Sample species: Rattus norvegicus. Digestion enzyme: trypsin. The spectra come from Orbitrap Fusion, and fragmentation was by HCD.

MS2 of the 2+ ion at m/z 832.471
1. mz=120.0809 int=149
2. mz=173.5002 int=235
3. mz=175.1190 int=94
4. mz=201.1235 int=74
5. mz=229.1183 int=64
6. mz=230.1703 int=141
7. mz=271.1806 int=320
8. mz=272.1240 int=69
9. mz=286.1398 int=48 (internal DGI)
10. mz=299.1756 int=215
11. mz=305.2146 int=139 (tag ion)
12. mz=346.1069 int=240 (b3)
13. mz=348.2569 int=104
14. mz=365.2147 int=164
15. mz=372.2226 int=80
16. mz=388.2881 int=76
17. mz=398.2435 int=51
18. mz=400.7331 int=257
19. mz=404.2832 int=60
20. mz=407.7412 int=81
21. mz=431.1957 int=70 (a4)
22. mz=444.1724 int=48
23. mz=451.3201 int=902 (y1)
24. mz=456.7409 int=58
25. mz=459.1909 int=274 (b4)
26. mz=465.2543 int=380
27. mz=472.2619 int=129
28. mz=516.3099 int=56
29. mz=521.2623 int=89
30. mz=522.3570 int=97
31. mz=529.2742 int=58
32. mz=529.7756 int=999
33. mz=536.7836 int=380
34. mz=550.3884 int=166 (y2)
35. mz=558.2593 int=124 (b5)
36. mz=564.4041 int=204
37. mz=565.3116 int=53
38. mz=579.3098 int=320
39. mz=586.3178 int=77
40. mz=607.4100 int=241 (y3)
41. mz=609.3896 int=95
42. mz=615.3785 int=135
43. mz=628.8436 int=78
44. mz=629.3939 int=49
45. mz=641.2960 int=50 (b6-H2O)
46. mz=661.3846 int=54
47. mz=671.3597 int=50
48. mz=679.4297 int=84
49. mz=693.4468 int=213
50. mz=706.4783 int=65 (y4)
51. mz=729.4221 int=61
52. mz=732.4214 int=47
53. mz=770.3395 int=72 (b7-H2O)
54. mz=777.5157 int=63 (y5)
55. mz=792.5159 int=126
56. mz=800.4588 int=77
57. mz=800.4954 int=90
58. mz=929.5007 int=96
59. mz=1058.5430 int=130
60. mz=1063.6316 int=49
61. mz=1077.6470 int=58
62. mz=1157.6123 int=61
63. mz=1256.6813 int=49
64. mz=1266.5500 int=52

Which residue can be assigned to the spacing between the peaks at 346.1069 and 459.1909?
The two peaks differ by 113.0840; this matches leucine or isoleucine (L/I), residue mass 113.0841.

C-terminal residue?
It is lysine (K).

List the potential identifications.
(ac)-MDGIVTEVAVGVK(tmtpro)
Chance of being right: 90%
Other candidates: nothing close